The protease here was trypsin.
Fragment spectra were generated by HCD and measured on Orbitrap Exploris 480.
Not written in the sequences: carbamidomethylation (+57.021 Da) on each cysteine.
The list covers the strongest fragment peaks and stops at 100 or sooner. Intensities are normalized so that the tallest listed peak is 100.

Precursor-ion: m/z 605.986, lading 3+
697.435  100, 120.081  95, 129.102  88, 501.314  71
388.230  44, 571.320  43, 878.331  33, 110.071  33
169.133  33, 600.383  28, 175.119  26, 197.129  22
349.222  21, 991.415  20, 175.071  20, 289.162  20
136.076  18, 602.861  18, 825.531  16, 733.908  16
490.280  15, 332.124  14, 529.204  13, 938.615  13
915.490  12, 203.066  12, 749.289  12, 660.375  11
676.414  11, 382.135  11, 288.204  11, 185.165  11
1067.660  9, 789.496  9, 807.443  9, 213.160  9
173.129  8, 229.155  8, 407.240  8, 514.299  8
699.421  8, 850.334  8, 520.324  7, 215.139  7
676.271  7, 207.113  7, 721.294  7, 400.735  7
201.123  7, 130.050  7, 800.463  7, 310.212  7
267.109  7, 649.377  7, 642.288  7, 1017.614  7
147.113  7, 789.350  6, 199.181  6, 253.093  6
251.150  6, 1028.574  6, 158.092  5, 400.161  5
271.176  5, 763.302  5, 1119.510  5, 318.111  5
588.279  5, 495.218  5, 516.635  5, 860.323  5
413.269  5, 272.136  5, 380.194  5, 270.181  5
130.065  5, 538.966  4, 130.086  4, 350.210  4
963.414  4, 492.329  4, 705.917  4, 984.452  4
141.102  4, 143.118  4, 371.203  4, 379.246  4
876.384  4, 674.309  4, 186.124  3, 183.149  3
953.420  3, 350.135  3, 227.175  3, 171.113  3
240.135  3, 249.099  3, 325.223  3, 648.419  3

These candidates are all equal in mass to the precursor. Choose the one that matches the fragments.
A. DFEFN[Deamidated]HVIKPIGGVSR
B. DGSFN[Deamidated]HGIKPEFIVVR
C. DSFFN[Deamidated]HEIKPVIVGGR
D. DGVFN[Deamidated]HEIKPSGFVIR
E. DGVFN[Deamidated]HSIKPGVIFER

Best fit: C
Ion matches (b and y): 1 for A, 1 for B, 21 for C, 3 for D and 1 for E.

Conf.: very strong
Peak assignments:
- y7+, 697.435
- immonium F, 120.081
- y5+, 501.314
- y4+, 388.230
- b7+, 878.331
- immonium H, 110.071
- int. PV-CO, 169.133
- y6+, 600.383
- y1+, 175.119
- int. PV, 197.129
- y7++, 349.222
- b8+, 991.415
- a2+, 175.071
- y3+, 289.162
- y11++, 602.861
- y8+, 825.531
- y13++, 733.908
- b3-H2O+, 332.124
- int. FN[Deamidated]HE, 529.204
- y9+, 938.615
- b2+, 203.066
- b6+, 749.289
- y12++, 660.375
- int. N[Deamidated]HE, 382.135
- int. VI-CO, 185.165
- y10+, 1067.660
- y14++, 807.443
- int. VI, 213.160
- a7+, 850.334
- a6+, 721.294
- int. PVI, 310.212
- int. HE, 267.109
- int. N[Deamidated]H, 253.093
- y1-NH3+, 158.092
- int. FN[Deamidated]H, 400.161
- b9+, 1119.510
- int. N[Deamidated]HEI, 495.218
- b7-H2O+, 860.323
- y8++, 413.269
- y3-NH3+, 272.136
- int. HEI, 380.194
- int. IVG, 270.181
- a8+, 963.414
- y4-NH3+, 371.203
- b3+, 350.135
- int. HE-H2O, 249.099
- int. KPV, 325.223